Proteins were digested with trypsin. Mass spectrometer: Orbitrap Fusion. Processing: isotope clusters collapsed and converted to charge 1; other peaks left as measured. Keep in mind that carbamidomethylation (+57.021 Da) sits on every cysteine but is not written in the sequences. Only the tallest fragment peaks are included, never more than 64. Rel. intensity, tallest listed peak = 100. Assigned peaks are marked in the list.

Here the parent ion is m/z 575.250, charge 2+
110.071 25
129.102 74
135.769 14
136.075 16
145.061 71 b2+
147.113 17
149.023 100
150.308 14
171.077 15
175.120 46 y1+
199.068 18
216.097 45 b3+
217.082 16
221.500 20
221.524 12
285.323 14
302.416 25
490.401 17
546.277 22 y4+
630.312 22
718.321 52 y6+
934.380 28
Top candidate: SGASEGDGWQR
Estimated confidence: 99%
Modified residues: none | Calculated mass: 1148.4847 Da | Intensity explained: 35% | Cleavages seen: 5 of 10 | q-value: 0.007 | Measured neutral mass: 1148.485 Da | Order not shown by the fragments: S1-G2, S4-E5, G6-D7, G8-Q10